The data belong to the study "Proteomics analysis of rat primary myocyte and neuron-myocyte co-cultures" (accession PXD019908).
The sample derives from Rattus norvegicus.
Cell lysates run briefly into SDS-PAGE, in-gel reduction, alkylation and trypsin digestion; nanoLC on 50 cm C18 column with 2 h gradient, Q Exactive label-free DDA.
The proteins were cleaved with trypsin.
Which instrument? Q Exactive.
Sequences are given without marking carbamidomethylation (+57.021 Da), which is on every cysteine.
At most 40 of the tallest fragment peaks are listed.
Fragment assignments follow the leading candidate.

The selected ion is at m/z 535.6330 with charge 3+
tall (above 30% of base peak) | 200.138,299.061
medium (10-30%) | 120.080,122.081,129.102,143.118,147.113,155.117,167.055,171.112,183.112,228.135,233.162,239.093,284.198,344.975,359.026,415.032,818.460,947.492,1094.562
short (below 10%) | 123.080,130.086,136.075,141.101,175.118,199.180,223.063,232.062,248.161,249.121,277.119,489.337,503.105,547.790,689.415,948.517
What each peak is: {"y1": 147.113, "y2": 248.161, "y4": 489.337, "y6": 689.415, "y7": 818.460, "y8": 947.492, "y9": 1094.562, "y9^2+": 547.790, "b2": 228.135, "y1-H2O": 129.102, "y1-NH3": 130.086, "a2": 200.138, "int IGI": 284.198, "imm F": 120.080}
Sequences that fit: {"NIGILFEEAEKLTK": 0.99}
PTMs: none; Chemical formula: C73H121N17O23; Theoretical neutral mass: 1603.8821 Da; Cleavages seen: 8 of 13; From protein: Laminin subunit beta-1 (Lamb1, A0A8I5ZQ25); Residues: 1293-1306; Observed mass: 1603.877 Da; Residues whose order the peaks leave open: N1-I2, G3-L5, A9-E10, K11-L12